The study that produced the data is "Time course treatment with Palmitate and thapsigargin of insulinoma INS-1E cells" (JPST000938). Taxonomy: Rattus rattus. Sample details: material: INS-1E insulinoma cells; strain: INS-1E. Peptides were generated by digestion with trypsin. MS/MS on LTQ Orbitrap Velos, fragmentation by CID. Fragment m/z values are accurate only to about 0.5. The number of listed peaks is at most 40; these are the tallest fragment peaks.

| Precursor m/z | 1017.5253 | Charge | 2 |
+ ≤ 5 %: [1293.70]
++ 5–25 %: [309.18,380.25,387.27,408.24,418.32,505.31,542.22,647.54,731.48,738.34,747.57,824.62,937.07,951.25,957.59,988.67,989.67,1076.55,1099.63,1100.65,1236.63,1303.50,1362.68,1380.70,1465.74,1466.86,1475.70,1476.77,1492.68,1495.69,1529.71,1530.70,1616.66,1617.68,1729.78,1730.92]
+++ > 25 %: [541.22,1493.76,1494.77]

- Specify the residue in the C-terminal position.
  That is aspartate (D).

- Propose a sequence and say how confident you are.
  (+304.21)-LSPEPEAAHGSIPGPGVD - confident

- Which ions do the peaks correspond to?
  387.27 → y4
418.32 → b1
505.31 → b2
541.22 → y6
542.22 → y6 13C
647.54 → b10 2+
731.48 → b4
738.34 → b12-H2O 2+
747.57 → b12 2+
824.62 → b14 2+
951.25 → b17 2+
957.59 → b6
1099.63 → b8
1100.65 → b8 13C
1236.63 → b9
1293.70 → b10
1303.50 → y14
1362.68 → b11-H2O
1380.70 → b11
1465.74 → a12
1475.70 → b12-H2O
1476.77 → b12-H2O 13C
1493.76 → b12
1494.77 → b12 13C
1529.71 → y16
1530.70 → y16 13C
1616.66 → y17
1617.68 → y17 13C

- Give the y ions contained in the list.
  y4, y6, y14, y16 and y17.

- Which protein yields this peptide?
  tRNA (guanine(26)-N(2))-dimethyltransferase (Trmt1, A0A140UHW6, Rattus norvegicus), residues 646 to 663.